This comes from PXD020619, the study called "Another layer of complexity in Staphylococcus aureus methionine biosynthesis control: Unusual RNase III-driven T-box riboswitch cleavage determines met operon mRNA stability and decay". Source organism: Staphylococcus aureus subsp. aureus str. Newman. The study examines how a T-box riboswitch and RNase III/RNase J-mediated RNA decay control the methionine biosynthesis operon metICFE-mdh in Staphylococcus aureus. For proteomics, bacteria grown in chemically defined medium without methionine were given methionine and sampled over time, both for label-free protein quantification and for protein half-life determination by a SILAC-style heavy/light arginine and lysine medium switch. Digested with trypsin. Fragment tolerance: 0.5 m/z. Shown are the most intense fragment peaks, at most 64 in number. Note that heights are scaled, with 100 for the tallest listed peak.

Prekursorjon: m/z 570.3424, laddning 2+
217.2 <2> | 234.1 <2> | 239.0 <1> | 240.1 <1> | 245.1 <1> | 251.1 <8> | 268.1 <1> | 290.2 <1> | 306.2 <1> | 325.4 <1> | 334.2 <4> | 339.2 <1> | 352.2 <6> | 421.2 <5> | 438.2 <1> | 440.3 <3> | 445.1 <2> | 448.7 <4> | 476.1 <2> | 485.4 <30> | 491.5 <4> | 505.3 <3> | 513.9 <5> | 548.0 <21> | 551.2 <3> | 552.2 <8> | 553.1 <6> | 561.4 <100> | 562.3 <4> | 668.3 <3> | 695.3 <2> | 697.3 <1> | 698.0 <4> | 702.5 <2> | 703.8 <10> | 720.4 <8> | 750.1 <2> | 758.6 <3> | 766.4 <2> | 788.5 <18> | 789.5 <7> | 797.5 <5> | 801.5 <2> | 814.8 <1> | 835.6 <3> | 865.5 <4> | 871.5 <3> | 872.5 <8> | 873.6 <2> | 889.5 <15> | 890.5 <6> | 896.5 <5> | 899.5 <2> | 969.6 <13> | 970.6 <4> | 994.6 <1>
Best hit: [+57.0215]-IPAVQEAVKK
Confidence: 0.85
Modifications: carbamidomethylation on the N-terminus
Precursor mass error: -0.7 ppm
Backbone bonds with an ion: 6 of 9
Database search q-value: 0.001
Source protein: Chaperone protein DnaK (dnaK, A6QHC3)
Location: 316-325
Organism: Staphylococcus aureus
Neutral mass: 1138.670 Da
Order not shown by the fragments: Q5-E6, A7-V8
Annotation:
b2-NH3	251.1
y9++	485.4
parent-H2O++	561.4
b6	695.3
y6	702.5
y7	801.5
b8	865.5
y8	872.5
y8 iso1	873.6
y9	969.6
y9 iso1	970.6